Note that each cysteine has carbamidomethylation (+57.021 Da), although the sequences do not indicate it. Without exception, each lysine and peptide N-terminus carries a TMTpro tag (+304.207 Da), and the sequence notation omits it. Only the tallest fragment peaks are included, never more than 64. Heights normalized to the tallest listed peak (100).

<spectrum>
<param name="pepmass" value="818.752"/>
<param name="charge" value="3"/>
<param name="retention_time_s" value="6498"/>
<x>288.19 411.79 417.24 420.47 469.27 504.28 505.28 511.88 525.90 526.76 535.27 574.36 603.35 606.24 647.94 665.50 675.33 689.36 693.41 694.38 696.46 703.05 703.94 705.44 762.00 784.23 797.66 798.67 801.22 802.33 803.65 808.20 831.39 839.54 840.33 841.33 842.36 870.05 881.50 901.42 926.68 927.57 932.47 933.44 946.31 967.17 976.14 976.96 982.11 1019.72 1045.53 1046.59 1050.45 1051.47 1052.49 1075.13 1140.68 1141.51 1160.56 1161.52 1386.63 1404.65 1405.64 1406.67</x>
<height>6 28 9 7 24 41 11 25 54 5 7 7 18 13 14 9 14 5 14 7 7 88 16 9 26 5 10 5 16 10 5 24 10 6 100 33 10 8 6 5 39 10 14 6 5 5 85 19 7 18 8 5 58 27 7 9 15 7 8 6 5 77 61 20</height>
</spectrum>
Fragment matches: 288.19 -> y2 +LR, 417.24 -> y3 +E, 504.28 -> y4 +S, 603.35 -> y5 +V, 831.39 -> y7 +DI, 932.47 -> y8 +T, 1045.53 -> y9 +L, 1160.56 -> y10 +D, 1404.65 -> y12 +PF, 703.05 -> y12^2+, 808.20 -> y14^2+ +PL, 881.50 -> y15^2+ +M(+15.99), 535.27 -> b2 +DD, 606.24 -> b3 +A, 693.41 -> b4 +S, 840.33 -> b5 +M(+15.99), 469.27 -> b6^2+ +P, 1050.45 -> b7 +L, 525.90 -> b7^2+, 647.94 -> b9^2+ +PF, 705.44 -> b10^2+ +D, 762.00 -> b11^2+ +L, 870.05 -> b13^2+ +TD, 926.68 -> b14^2+ +I, 976.14 -> b15^2+ +V, 1019.72 -> b16^2+ +S, 1140.68 -> b18^2+ +EL, 1386.63 -> y12-H2O, 675.33 -> b4-H2O, 696.46 -> b10-H2O^2+, 967.17 -> b15-H2O^2+, 1075.13 -> b17-H2O^2+, 505.28 -> y4 isotope, 694.38 -> b4 isotope, 841.33 -> b5 isotope, 933.44 -> y8 isotope, 1046.59 -> y9 isotope, 1051.47 -> b7 isotope, 1161.52 -> y10 isotope, 1405.64 -> y12 isotope
Proposed peptides:
- DDASM(+15.99)PLPFDLTDIVSELR	high
Elemental formula: C101[13C]7H173N23[15N]2O37S | Backbone bonds with an ion: 16 of 18 | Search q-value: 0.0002 | Source protein: Alpha-ketoglutarate-dependent dioxygenase FTO (FTO, Q9C0B1) | Taxon: Homo sapiens

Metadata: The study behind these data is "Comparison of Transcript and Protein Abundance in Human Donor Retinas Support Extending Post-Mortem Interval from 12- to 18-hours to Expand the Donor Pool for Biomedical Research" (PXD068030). In terms of species, the sample is from Homo sapiens. Retina punches were lysed in SDS/TEAB by bead beating and sonication, then S-Trap trypsin digested and TMTpro 16-plex labelled. The mixture was split into 20 online high-pH fractions, then run on low-pH 140-min RP LC on an Orbitrap Eclipse with SPS-MS3. Recorded for this sample: material: retina (macular punch inferior to fovea); mixed in multiplex: post-mortem interval 12 h and 18 h, 7 donors; fraction: high pH fraction 24% acetonitrile. Protease for the digest: trypsin. Data were collected with CID fragmentation on Orbitrap Eclipse. MS2 resolution: low (0.5 m/z tolerance).